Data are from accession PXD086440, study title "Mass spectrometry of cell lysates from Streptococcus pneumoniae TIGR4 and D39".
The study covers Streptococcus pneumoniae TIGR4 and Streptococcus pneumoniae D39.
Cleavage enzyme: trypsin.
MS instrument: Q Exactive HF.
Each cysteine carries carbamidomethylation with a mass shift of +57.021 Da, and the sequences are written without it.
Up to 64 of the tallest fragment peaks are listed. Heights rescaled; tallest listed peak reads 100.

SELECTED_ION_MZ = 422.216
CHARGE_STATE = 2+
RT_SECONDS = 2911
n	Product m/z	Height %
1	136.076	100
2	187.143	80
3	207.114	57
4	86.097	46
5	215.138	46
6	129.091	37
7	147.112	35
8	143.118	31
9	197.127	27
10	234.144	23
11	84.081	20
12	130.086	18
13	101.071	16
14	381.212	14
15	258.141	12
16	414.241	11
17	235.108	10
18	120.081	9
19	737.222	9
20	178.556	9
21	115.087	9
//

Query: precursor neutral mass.
That works out to 842.417 Da: (m/z − 1.00728) × 2.

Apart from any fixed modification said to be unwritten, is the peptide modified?
Nope.

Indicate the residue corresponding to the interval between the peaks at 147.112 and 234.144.
Gap of 87.032 observed, consistent with residue mass 87.032 for serine (S).

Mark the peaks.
{"immonium K-NH3": 84.081, "immonium F": 120.081, "y1-NH3": 130.086, "immonium Y": 136.076, "y1": 147.112, "a2": 207.114, "y2": 234.144, "b2": 235.108, "y3": 381.212}

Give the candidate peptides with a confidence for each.
AYEVFSK
How sure: 0.90
Other candidates: none in contention

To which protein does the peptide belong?
Alcohol dehydrogenase, zinc-containing (SPD_1865, A0A0H2ZRI0, Streptococcus pneumoniae), residues 328 to 334.